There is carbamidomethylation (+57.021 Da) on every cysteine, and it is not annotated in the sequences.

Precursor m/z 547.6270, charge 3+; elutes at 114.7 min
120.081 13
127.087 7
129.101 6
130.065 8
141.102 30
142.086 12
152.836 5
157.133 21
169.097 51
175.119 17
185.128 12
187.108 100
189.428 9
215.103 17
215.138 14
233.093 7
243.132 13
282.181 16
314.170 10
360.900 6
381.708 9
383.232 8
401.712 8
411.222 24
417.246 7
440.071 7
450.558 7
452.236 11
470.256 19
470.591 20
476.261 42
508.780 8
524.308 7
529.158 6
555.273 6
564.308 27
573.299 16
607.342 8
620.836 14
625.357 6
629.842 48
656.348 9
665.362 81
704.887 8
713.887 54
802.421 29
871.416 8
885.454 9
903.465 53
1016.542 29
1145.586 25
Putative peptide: DVPALEITHTFLER
Confidence: 0.99
Theoretical neutral mass: 1639.8570 Da | Explained intensity: 84% | Protein: Amine oxidase [flavin-containing] A (Maoa, Q64133) | Location: 480-493 | Order taken from the database: D1-V2, P3-A4, L12-E13
Fragment ions:
m/z 175.119: y1+
m/z 417.246: y3+
m/z 564.308: y4+
m/z 665.362: y5+
m/z 802.421: y6+
m/z 401.712: y6++
m/z 903.465: y7+
m/z 452.236: y7++
m/z 1016.542: y8+
m/z 508.780: y8++
m/z 1145.586: y9+
m/z 573.299: y9++
m/z 629.842: y10++
m/z 713.887: y12++
m/z 476.261: y12+++
m/z 215.103: b2+
m/z 885.454: y7-H2O+
m/z 620.836: y10-H2O++
m/z 656.348: y11-H2O++
m/z 704.887: y12-H2O++
m/z 187.108: a2+
m/z 141.102: internal-PA-CO
m/z 157.133: internal-AL-CO
m/z 169.097: internal-PA
m/z 185.128: internal-AL
m/z 215.138: internal-IT
m/z 243.132: internal-LE
m/z 282.181: internal-PAL
m/z 314.170: internal-ALE
m/z 411.222: internal-PALE
m/z 524.308: internal-PALEI
m/z 625.357: internal-PALEIT
m/z 120.081: immonium F

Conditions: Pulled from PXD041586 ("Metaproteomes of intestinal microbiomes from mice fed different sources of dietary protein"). Sample details: strain: C57BL/6J; material: feces; treatment: 20% casein protein diet. The digest was prepared with trypsin. Note that the data were acquired on Q Exactive HF with HCD fragmentation.